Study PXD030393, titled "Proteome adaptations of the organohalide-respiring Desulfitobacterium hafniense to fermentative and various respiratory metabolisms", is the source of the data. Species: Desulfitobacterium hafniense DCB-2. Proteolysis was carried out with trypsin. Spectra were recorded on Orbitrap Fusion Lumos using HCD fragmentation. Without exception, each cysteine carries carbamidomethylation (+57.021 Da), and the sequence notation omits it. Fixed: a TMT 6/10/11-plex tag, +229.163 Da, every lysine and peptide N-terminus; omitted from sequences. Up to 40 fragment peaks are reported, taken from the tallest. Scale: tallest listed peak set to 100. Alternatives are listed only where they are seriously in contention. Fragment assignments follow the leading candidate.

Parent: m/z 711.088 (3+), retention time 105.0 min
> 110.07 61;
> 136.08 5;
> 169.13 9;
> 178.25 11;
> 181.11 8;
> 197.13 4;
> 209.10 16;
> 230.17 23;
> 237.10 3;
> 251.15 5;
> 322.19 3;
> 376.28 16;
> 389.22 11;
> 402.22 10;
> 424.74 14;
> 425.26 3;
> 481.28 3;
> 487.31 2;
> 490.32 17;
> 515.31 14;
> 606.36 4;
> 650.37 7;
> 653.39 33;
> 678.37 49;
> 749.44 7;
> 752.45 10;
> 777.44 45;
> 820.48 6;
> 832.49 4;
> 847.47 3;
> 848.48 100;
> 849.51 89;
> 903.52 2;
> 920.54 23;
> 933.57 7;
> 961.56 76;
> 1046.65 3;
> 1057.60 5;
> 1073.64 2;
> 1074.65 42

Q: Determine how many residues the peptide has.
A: Residues: 15.

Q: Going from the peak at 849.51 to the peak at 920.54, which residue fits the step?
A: gap=71.03; residue=alanine (A); residue mass=71.04

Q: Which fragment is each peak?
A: 376.28 = y1 +K, 490.32 = y2 +N, 653.39 = y3 +Y, 752.45 = y4 +V, 849.51 = y5 +P, 425.26 = y5++, 920.54 = y6 +A, 1057.60 = y7 +H, 402.22 = b2 +GD, 515.31 = b3 +L, 678.37 = b4 +Y, 777.44 = b5 +V, 848.48 = b6 +A, 961.56 = b7 +L, 1074.65 = b8 +L, 606.36 = b9++ +H, 832.49 = y5-NH3, 903.52 = y6-NH3, 487.31 = a3, 650.37 = a4, 749.44 = a5, 820.48 = a6, 933.57 = a7, 1046.65 = a8, 169.13 = internal-PV-CO, 181.11 = internal-HA-CO, 197.13 = internal-PV, 209.10 = internal-HA, 251.15 = internal-LH, 322.19 = internal-LHA, 110.07 = H immonium, 136.08 = Y immonium, 230.17 = intact tag

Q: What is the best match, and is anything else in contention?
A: GDLYVALLHAPVYNK - 99%

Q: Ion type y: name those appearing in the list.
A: y1, y2, y3, y4, y5, y6 and y7.